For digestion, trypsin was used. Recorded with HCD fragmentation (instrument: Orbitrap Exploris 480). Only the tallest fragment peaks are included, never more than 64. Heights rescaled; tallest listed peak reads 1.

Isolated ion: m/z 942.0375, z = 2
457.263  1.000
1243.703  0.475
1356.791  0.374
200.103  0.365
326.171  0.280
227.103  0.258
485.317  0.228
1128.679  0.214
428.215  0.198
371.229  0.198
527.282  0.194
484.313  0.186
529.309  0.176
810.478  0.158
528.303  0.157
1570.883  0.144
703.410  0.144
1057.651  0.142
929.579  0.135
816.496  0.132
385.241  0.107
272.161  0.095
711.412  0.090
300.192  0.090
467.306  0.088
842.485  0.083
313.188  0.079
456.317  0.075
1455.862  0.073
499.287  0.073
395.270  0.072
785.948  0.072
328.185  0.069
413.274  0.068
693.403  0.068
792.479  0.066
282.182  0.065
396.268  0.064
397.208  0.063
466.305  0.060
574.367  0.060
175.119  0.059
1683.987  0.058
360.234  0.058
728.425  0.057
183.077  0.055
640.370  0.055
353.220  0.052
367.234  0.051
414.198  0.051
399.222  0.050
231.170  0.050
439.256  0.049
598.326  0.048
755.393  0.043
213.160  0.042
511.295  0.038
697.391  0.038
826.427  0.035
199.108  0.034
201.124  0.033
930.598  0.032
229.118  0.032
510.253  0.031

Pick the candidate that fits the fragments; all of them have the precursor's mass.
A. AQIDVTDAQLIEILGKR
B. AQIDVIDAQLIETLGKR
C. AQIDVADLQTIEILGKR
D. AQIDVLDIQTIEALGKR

Candidate B.

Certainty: 0.99
Explained peaks:
  175.119 y1
  183.077 b2-17
  200.103 b2
  201.124 internal ID-28
  213.160 internal VI
  229.118 internal ID
  272.161 internal TLG
  313.188 b3
  328.185 internal IDV
  360.234 y3
  399.222 internal VIDA
  428.215 b4
  457.263 internal LIET
  499.287 a5
  510.253 b5-17
  527.282 b5
  574.367 y5
  640.370 b6
  703.410 y6
  728.425 y13^2+
  755.393 b7
  785.948 y14^2+
  816.496 y7
  826.427 b8
  842.485 y15^2+
  929.579 y8
  1057.651 y9
  1128.679 y10
  1243.703 y11
  1356.791 y12
  1455.862 y13
  1570.883 y14
  1683.987 y15